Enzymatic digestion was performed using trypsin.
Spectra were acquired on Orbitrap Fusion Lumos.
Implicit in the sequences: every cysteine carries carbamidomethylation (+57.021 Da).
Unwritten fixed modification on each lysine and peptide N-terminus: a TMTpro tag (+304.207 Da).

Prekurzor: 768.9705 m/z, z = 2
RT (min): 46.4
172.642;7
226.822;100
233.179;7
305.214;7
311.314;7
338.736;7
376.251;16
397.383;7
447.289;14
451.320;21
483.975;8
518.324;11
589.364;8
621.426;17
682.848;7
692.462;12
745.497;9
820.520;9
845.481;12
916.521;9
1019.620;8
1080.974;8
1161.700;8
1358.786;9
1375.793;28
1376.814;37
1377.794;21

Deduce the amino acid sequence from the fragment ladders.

Neutral precursor mass: 1535.926 Da, from m/z 768.9705 at charge 2+.

y series | from C-terminus | start H2O + H+ (19.018):
y1 451.320: +432.302 = K(+304.21)
y3 621.426: +170.106 = a gap that could be A + V, or G + L/I
y4 692.462: +71.036 = A
y5 820.520: +128.058 = Q
y7 1019.620: +199.100 = a gap that could be A + Q
y9 1161.700: +142.080 = a gap consistent with A + A
Last y ion to MH+: 375.23 = A with the terminal +304.21

Series: b; read from: N-terminus; start: a proton (1.007):
b1 376.251: +375.244 = A with the terminal +304.21
b2 447.289: +71.038 = A
b3 518.324: +71.035 = A
b4 589.364: +71.040 = A
b6 845.481: +256.117 = a gap consistent with Q + Q
b7 916.521: +71.040 = A
Step from the final b ion to the whole peptide (MH+ - H2O): 602.40 = an open gap

b 589.364 plus y 820.520 differs from the neutral mass plus two protons by 128.06 = Q

These steps get as far as AAAAQQA(170.106 Da)K, leaving the gaps open.

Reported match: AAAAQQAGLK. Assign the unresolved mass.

GL accounts for the 170.106 gap (calc. 170.106).
Peptide mass: 1535.928 Da (calculated).

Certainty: 99%
Assignments:
mz,ion
451.32,y1
621.43,y3
692.46,y4
820.52,y5
1019.62,y7
1161.70,y9
376.25,b1
447.29,b2
518.32,b3
589.36,b4
845.48,b6
916.52,b7
305.21,cleaved tag